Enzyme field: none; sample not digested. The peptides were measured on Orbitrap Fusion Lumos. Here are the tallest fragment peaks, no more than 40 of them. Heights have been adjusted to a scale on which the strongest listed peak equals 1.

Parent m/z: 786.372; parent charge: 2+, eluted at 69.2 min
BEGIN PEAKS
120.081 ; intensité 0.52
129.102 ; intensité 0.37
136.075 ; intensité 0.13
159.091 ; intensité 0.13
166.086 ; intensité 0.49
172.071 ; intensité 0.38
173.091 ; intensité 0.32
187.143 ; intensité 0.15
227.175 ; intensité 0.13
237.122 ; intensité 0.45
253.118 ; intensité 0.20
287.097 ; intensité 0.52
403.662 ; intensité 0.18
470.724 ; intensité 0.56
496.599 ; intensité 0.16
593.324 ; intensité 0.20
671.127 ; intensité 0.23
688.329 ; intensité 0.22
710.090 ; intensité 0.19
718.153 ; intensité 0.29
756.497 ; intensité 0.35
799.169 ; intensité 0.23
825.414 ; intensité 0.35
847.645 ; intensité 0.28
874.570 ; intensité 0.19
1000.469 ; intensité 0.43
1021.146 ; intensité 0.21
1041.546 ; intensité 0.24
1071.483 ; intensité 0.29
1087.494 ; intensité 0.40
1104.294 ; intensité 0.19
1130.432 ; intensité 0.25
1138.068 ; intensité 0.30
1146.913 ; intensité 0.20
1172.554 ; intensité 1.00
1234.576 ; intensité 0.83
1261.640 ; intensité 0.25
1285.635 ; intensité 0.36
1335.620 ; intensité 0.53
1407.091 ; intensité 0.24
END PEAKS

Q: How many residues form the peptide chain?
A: It has 14 residues.

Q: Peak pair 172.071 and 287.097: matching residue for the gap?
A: A residue mass of 115.027, that of aspartate (D), matches the observed gap of 115.026.

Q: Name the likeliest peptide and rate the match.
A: NGDLTATREEFTAF [0.99]

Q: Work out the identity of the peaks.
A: 120.08 = imm(F), 166.09 = y1, 172.07 = b2, 173.09 = int. TA, 237.12 = y2, 287.10 = b3, 470.72 = b9-H2O++, 1000.47 = y8, 1087.49 = b10, 1172.55 = y10, 1285.64 = y11, 1335.62 = b12

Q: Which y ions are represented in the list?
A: y1, y2, y8, y10 and y11.